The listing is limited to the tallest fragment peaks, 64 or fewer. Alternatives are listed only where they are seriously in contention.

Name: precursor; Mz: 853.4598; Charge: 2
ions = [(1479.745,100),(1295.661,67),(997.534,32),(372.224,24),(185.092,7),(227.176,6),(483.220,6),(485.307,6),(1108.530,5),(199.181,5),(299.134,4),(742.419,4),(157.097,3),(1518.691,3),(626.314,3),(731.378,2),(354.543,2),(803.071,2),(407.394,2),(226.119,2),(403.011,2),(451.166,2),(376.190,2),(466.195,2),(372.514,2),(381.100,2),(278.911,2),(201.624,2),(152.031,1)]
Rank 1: LLPSPSNPSAQELPQK - 0.90
Modifications: none | Elemental formula: C75H124N20O25 | Theoretical neutral mass: 1704.9046 Da | Error: +0.2 ppm | Share of listed intensity explained: 90% | Protein match: Adipocyte enhancer-binding protein 1 (Aebp1, Q640N1) | Protein positions: 179-194 | Organism: Mus musculus | Order not fixed by the main ion series: P3-S4, P5-N7, P8-A10, Q11-E12, P14-K16
Peak annotations: 157.097 [internal PS-CO]; 185.092 [internal PS]; 199.181 [a2]; 226.119 [internal PQ]; 227.176 [b2]; 299.134 [internal PSN]; 372.224 [y3]; 483.220 [internal PSPSN]; 485.307 [y4]; 626.314 [internal PSAQEL]; 731.378 [y14-H2O^2]; 742.419 [y6]; 997.534 [y9]; 1295.661 [y12]; 1479.745 [y14]

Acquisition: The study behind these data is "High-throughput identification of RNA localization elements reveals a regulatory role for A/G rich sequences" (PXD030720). Derived from Mus musculus. The sample: material: RNA pull-down eluate from differentiated neuronal cell lysate; extract: desthiobiotinylated RNA affinity purification. Protein cleavage by trypsin. Data acquired on Q Exactive HF. Processing: isotope clusters collapsed and converted to charge 1; other peaks left as measured.